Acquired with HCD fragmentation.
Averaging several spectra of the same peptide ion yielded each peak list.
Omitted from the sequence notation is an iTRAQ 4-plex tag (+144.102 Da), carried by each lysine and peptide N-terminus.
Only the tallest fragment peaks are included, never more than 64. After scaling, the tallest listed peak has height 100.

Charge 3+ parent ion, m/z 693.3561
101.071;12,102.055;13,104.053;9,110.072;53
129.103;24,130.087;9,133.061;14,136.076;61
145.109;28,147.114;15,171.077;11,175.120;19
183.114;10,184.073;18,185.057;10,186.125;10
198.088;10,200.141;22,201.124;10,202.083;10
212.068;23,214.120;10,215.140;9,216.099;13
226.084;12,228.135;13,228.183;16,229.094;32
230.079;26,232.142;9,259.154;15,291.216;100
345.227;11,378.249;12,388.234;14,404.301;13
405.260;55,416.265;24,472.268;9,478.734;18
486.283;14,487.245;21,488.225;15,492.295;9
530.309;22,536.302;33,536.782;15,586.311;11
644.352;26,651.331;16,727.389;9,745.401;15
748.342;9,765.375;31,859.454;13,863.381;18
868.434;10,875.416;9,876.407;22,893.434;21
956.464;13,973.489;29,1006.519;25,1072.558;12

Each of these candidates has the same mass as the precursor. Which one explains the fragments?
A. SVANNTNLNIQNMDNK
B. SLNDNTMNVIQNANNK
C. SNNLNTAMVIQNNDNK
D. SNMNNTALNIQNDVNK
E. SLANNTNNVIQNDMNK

Answer: E
Looking at matched b and y ions, we get 8 for A, 4 for B, 6 for C, 3 for D and 15 for E.

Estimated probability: 99%
Peak identities:
  101.07 immonium Q
  104.05 immonium M
  145.11 whole tag
  186.13 internal-NV-CO
  198.09 internal-NT-H2O
  202.08 internal-ND-CO
  214.12 internal-NV
  216.10 internal-NT
  229.09 internal-NN
  230.08 internal-ND
  232.14 b1
  291.22 y1
  345.23 b2
  388.23 y2-NH3
  405.26 y2
  416.27 b3
  530.31 b4
  536.30 y3
  644.35 b5
  651.33 y4
  727.39 b6-H2O
  745.40 b6
  748.34 y5-NH3
  765.38 y5
  875.42 y6-H2O
  876.41 y6-NH3
  893.43 y6
  956.46 b8-NH3
  973.49 b8
  1006.52 y7
  1072.56 b9